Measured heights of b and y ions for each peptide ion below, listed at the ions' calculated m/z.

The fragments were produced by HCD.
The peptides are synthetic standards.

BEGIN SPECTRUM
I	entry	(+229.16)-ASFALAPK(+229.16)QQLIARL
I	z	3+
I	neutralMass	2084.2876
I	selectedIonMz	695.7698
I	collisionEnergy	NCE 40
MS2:
132.102=1 "y1+"
288.203=6 "y2+"
301.207=35 "b1+"
359.240=14 "y3+"
388.239=32 "b2+"
472.324=9 "y4+"
535.308=43 "b3+"
585.408=8 "y5+"
606.345=100 "b4+"
622.892=14 "b8++"
648.422=36 "y9++"
683.940=17 "y10++"
686.921=16 "b9++"
713.467=6 "y6+"
719.429=68 "b5+"
740.482=6 "y11++"
750.951=24 "b10++"
776.001=4 "y12++"
790.466=46 "b6+"
807.493=16 "b11++"
841.525=11 "y7+"
849.535=5 "y13++"
864.035=5 "b12++"
893.051=6 "y14++"
899.553=6 "b13++"
1198.783=2 "y8+"
1295.836=25 "y9+"
1366.873=12 "y10+"
1479.957=4 "y11+"
1550.994=3 "y12+"
END SPECTRUM

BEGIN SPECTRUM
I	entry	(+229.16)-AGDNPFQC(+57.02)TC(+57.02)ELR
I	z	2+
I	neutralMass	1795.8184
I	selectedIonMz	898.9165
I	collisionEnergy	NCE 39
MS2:
175.119=47 "y1+"
288.203=34 "y2+"
301.207=22 "b1+"
358.229=10 "b2+"
417.246=6 "y3+"
473.256=100 "b3+"
577.276=6 "y4+"
587.299=61 "b4+"
678.324=5 "y5+"
684.351=9 "b5+"
831.420=18 "b6+"
838.355=10 "y6+"
959.478=12 "b7+"
966.413=9 "y7+"
1113.482=4 "y8+"
1119.509=5 "b8+"
1210.534=18 "y9+"
1324.577=26 "y10+"
1496.626=5 "y12+"
END SPECTRUM

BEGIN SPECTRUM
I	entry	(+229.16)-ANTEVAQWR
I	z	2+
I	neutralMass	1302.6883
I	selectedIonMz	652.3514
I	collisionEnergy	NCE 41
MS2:
175.119=55 "y1+"
301.207=22 "b1+"
361.198=14 "y2+"
415.250=18 "b2+"
489.257=5 "y3+"
516.298=23 "b3+"
560.294=12 "y4+"
645.341=100 "b4+"
659.362=25 "y5+"
744.409=46 "b5+"
788.405=8 "y6+"
815.446=30 "b6+"
889.453=8 "y7+"
943.505=12 "b7+"
1003.496=11 "y8+"
END SPECTRUM

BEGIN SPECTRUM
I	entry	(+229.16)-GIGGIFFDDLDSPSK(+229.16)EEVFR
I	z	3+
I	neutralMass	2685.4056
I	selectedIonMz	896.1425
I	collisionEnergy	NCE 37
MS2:
175.119=19 "y1+"
287.192=14 "b1+"
322.187=4 "y2+"
400.276=13 "b2+"
421.256=10 "y3+"
457.297=7 "b3+"
514.319=17 "b4+"
518.803=2 "y6++"
550.298=9 "y4+"
562.319=2 "y7++"
610.845=15 "y8++"
627.403=36 "b5+"
654.361=100 "y9++"
679.341=4 "y5+"
711.875=5 "y10++"
768.417=30 "y11++"
774.471=25 "b6+"
825.930=17 "y12++"
883.444=2 "y13++"
921.540=5 "b7+"
956.978=3 "y14++"
1004.543=1 "b15++"
1030.512=4 "y15++"
1036.567=15 "b8+"
1069.065=2 "b16++"
1115.565=3 "y17++"
1123.631=3 "y7+"
1133.586=8 "b17++"
1144.076=5 "y18++"
1151.593=29 "b9+"
1183.120=2 "b18++"
1200.618=2 "y19++"
1220.684=9 "y8+"
1256.654=7 "b19++"
1307.716=11 "y9+"
1379.704=18 "b11+"
1422.743=5 "y10+"
1466.736=2 "b12+"
1535.827=2 "y11+"
1650.854=2 "y12+"
1765.881=1 "y13+"
1912.949=1 "y14+"
END SPECTRUM

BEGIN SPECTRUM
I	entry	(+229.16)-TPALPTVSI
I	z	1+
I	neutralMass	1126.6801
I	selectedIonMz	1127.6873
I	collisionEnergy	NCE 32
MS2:
219.134=2 "y2+"
318.202=2 "y3+"
331.218=44 "b1+"
499.308=57 "b3+"
516.303=23 "y5+"
612.392=100 "b4+"
629.387=4 "y6+"
709.445=2 "b5+"
797.477=10 "y8+"
810.492=13 "b6+"
909.561=13 "b7+"
996.593=5 "b8+"
END SPECTRUM

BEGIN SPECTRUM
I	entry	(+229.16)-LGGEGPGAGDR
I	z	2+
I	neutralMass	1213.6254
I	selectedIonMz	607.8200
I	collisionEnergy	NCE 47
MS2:
175.119=100 "y1+"
238.117=2 "y5++"
290.146=4 "y2+"
343.254=22 "b1+"
347.167=4 "y3+"
400.276=12 "b2+"
418.204=4 "y4+"
457.297=20 "b3+"
475.226=4 "y5+"
572.279=9 "y6+"
586.340=28 "b4+"
629.300=33 "y7+"
643.361=42 "b5+"
797.435=13 "b7+"
815.364=3 "y9+"
872.386=10 "y10+"
END SPECTRUM

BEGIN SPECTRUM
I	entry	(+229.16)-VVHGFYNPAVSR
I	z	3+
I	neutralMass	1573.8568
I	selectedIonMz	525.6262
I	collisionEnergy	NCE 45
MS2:
175.119=16 "y1+"
262.151=7 "y2+"
265.158=3 "y5++"
283.187=83 "b3++"
311.697=63 "b4++"
329.239=50 "b1+"
361.219=9 "y3+"
385.232=6 "b5++"
428.307=100 "b2+"
432.257=17 "y4+"
523.785=2 "b7++"
529.309=44 "y5+"
565.366=10 "b3+"
622.387=16 "b4+"
643.352=12 "y6+"
769.456=4 "b5+"
806.416=9 "y7+"
1010.505=2 "y9+"
END SPECTRUM